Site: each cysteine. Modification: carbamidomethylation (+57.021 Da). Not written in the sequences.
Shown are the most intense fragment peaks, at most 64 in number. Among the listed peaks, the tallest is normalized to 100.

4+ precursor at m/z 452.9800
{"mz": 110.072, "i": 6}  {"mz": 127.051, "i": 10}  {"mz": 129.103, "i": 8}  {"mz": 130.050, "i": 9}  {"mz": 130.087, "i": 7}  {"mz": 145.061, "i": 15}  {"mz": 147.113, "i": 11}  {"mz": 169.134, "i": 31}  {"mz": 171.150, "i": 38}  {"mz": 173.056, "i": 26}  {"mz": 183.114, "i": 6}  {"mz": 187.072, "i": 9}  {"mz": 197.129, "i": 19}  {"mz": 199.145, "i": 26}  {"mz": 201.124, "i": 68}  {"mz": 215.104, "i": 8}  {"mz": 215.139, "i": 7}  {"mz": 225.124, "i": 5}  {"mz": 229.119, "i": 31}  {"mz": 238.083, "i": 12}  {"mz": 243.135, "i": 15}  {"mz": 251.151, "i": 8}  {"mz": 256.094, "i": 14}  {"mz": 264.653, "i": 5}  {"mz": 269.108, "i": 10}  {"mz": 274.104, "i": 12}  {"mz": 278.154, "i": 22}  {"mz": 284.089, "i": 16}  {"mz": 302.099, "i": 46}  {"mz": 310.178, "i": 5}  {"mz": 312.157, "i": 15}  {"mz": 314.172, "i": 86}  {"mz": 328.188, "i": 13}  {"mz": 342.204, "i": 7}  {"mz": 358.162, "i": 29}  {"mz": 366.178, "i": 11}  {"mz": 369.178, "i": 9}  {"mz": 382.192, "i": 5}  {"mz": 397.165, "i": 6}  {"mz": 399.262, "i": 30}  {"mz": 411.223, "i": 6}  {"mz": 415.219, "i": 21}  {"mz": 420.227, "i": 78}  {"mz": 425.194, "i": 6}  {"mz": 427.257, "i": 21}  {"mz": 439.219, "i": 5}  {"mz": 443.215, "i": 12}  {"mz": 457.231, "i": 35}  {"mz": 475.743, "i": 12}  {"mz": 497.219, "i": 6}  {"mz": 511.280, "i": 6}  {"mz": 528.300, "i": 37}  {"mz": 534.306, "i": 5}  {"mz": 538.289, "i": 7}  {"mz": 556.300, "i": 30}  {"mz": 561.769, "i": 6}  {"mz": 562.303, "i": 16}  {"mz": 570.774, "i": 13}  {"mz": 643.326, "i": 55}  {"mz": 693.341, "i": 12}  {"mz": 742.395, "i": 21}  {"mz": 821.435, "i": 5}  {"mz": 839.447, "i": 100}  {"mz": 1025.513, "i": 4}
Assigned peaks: y1+ (147.113); y2+ (278.154); y4+ (528.300); y4++ (264.653); y5+ (643.326); y6+ (742.395); y7+ (839.447); y7++ (420.227); y9+ (1025.513); y10++ (570.774); b2+ (199.145); b3+ (314.172); b4+ (427.257); b5+ (556.300); y1-H2O+ (129.103); y1-NH3+ (130.087); y7-H2O+ (821.435); y7-H2O++ (411.223); y8-H2O++ (475.743); y10-H2O++ (561.769); b5-H2O+ (538.289); a2+ (171.150); a4+ (399.262); N[Deamidated]G-CO internal (145.061); PV-CO internal (169.134); N[Deamidated]G internal (173.056); GE internal (187.072); PV internal (197.129); DI-CO internal (201.124); VD internal (215.104); IE-CO internal (215.139); IE-H2O internal (225.124); DI internal (229.119); IE internal (243.135); LH internal (251.151); HM internal (269.108); N[Deamidated]GE-H2O internal (284.089); N[Deamidated]GE internal (302.099); PVD internal (312.157); VDI internal (328.188); DIE internal (358.162); DLH internal (366.178); LHM internal (382.192); VDIE internal (457.231); DLHM internal (497.219); PVDLH internal (562.303); PVDLHM internal (693.341); immonium H (110.072)
Sequence: VVDIELN[Deamidated]GEPVDLHMK
Confidence: 90%
Mods: deamidation on N7 | Formula: C79H129N19O27S | Calculated mass: 1807.9026 Da | Share of listed intensity explained: 88% | Bond coverage: 12 of 15 | Neutral mass: 1807.891 Da

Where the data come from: Biological source: Homo sapiens. Cleavage enzyme: trypsin. Fragmentation = HCD.